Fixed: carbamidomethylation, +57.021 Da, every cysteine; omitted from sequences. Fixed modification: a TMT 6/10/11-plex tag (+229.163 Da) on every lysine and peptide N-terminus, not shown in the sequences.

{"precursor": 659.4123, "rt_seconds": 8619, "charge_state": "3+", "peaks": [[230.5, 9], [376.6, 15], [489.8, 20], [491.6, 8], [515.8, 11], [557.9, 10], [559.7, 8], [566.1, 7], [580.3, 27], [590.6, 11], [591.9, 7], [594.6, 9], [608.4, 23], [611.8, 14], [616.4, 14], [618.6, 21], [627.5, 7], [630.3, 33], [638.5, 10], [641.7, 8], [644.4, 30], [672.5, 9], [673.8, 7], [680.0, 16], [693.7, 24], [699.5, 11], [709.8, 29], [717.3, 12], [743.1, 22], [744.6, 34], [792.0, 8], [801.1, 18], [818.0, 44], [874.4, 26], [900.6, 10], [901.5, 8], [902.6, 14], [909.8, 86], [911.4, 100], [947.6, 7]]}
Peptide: LSELKETVELK, near certain
PTMs: only the fixed ones | Molecular formula: C81[13C]12H161N16[15N]3O26 | Calculated mass: 1975.2174 Da | Precursor mass error: -1.2 ppm | Cleavages seen: 8 of 10 | Stretches of unproven order: L1-E3
Peaks accounted for: y1 = 376.6, b5++ = 515.8, b3 = 559.7, b6++ = 580.3, y3 = 618.6, b7++ = 630.3, b4 = 672.5, b8++ = 680.0, y8++ = 709.8, b9++ = 744.6, b10++ = 801.1, y6 = 947.6

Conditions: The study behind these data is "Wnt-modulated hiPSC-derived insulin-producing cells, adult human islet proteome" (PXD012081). This one is from Homo sapiens. The sample: run type: fraction series; material: hiPSC-derived pancreatic endocrine cells and adult pancreatic islets (mixed in TMT pool); extract: basic pH reversed-phase peptide fraction. enzyme=trypsin. The fragmentation method was CID, and the measurements were made on Orbitrap Fusion. Low-resolution MS/MS; allow 0.5 m/z on fragment masses.